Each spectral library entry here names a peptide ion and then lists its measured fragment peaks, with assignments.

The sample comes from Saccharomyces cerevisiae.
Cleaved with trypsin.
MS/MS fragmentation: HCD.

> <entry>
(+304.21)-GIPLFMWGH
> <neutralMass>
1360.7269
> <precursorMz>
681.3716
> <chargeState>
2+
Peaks
126.127 155
126.695 29
126.726 29
127.125 132
128.134 150
130.065 56
130.135 115
130.141 161
131.138 126
134.148 122
134.416 34
142.514 30
142.604 35
142.608 35
151.532 31
151.637 32
151.664 55
152.305 30
156.076 935 [y1]
159.091 347 [imm(W)]
161.605 45
167.092 61
172.630 29
173.469 539
178.061 63
183.149 70 [int(IP-CO)]
184.427 29
184.667 34
186.253 30
195.087 180 [y2-H2O]
211.144 171 [int(IP)]
213.006 33
213.098 575 [y2]
221.719 33
230.170 55
232.332 33
234.958 33
286.689 52
301.410 35
305.214 44 [tag ion]
334.241 45 [a1]
358.212 160 [int(PLF)]
359.751 36
362.235 601 [b1]
382.150 71
387.845 39
399.177 69 [y3]
446.321 51
447.325 341 [a2]
472.180 36
474.317 39
475.319 1000 [b2]
506.844 37
530.219 47 [y4]
537.841 31
572.371 68 [b3]
657.461 152 [a4]
685.456 544 [b4]
804.529 101 [a5]
832.524 202 [b5]
963.561 43 [b6]
1075.026 36
1101.208 36
1165.451 37
Confidence: 0.99

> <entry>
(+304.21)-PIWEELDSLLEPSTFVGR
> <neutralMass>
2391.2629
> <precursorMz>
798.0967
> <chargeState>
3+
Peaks
158.092 42 [y1-NH3]
159.091 228 [imm(W)]
173.128 43 [int(SL-CO)]
173.466 47
173.472 257
175.119 148 [y1]
185.092 38 [int(PS)]
187.086 57
197.128 74
199.180 35
201.123 46 [int(SL)]
203.066 41 [int(DS)]
215.114 61 [y2-NH3]
215.139 53 [int(EL-CO)]
225.123 75 [int(EL-H2O)]
229.118 48 [int(LD)]
232.140 87 [y2]
241.082 50 [int(EE-H2O)]
243.134 44 [int(EL)]
249.123 54 [int(TF)]
250.118 38
259.092 107 [int(EE)]
268.129 174 [int(PST-H2O)]
286.140 76 [int(PST)]
298.139 96
299.103 44
305.214 150 [tag ion]
314.182 60 [y3-NH3]
316.129 97 [int(WE)]
318.145 58
331.208 52 [y3]
351.219 89
379.161 55
405.213 71 [int(TFVG)]
415.197 66
415.740 83
433.208 97 [int(PSTF)]
445.172 65 [int(WEE)]
478.277 51 [y4]
487.356 306 [a2]
514.349 48
515.351 1000 [b2]
579.325 43 [y5]
619.373 40
666.357 114 [y6]
673.435 135 [a3]
701.429 510 [b3]
745.398 57 [y7-H2O]
746.386 46 [y7-NH3]
763.409 919 [y7]
802.477 52 [a4]
830.473 516 [b4]
874.441 65 [y8-H2O]
892.452 224 [y8]
931.519 43 [a5]
959.515 557 [b5]
1005.535 271 [y9]
1072.599 43 [b6]
1118.618 39 [y10]
1187.627 88 [b7]
1205.647 69 [y11]
1256.647 178 [b8-H2O]
1274.657 41 [b8]
1320.679 61 [y12]
Confidence: 0.99

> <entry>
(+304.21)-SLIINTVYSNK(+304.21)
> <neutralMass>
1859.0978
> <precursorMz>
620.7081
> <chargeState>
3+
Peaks
153.066 27
170.092 25
171.076 20
173.128 28
173.468 43
173.474 15
178.086 16
181.061 12
183.113 11
188.103 18 [int(NT-CO)]
198.087 148 [int(NT-H2O)]
216.098 47 [int(NT)]
223.108 27 [int(YS-CO)]
228.134 56 [int(IN)]
230.170 58
232.177 12
233.180 18
235.144 16
251.102 13 [int(YS)]
269.161 23
294.145 17
297.156 11
305.214 104 [tag ion]
311.171 59 [int(INT-H2O)]
329.182 13 [int(INT)]
364.251 16 [a1]
374.235 20
388.288 64
391.243 16
392.246 206 [b1]
451.320 136 [y1]
459.325 12
461.303 13
464.793 32
465.287 13
473.798 13
477.335 84 [a2]
487.320 70 [b2-H2O]
504.328 50
505.330 594 [b2]
548.336 26 [y2-NH3]
565.363 100 [y2]
590.419 137 [a3]
600.404 14 [b3-H2O]
617.412 77
618.414 1000 [b3]
634.384 15 [y3-H2O]
635.369 13 [y3-NH3]
651.392 14
652.395 170 [y3]
703.504 20 [a4]
730.496 26
731.498 321 [b4]
798.432 11 [y4-NH3]
815.458 122 [y4]
817.546 13 [a5]
845.541 116 [b5]
902.560 12
914.527 11 [y5]
928.578 79 [b6-H2O]
946.589 20 [b6]
Confidence: 0.99